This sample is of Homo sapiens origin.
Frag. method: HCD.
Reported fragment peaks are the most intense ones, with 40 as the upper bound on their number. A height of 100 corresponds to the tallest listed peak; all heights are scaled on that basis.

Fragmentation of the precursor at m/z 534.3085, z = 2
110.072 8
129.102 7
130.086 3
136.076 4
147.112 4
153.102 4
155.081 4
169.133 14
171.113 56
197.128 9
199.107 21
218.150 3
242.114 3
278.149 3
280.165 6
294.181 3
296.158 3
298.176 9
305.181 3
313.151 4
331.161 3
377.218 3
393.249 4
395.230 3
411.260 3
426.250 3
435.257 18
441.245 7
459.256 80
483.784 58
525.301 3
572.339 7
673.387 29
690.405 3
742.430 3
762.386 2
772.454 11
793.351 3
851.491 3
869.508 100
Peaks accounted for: 129.102 is y1-H2O, 130.086 is y1-NH3, 147.112 is y1, 155.081 is internal PG, 169.133 is internal PV-CO, 171.113 is a2, 197.128 is internal PV, 199.107 is b2, 218.150 is y2, 242.114 is internal PGS, 278.149 is b3-H2O, 280.165 is internal PVT-H2O, 294.181 is internal PPV, 296.158 is b3, 298.176 is internal PVT, 305.181 is y3, 313.151 is internal PGSA, 377.218 is b4-H2O, 395.230 is b4, 411.260 is internal PVTI, 426.250 is y9-H2O^2, 435.257 is y9^2, 441.245 is y5-H2O, 459.256 is y5, 483.784 is y10^2, 525.301 is p-H2O^2, 572.339 is y6, 673.387 is y7, 772.454 is y8, 851.491 is y9-H2O, 869.508 is y9
Potential peptides:
#1 TPPVTIPGSAK, probability 0.99
Monoisotopic mass: 1066.6023 Da; Error: +0.2 ppm; Explained intensity: 94%; Bond coverage: 9 of 10; Protein: Zinc finger protein 704 (ZNF704, Q6ZNC4); Position in protein: 311-321; Observed mass: 1066.602 Da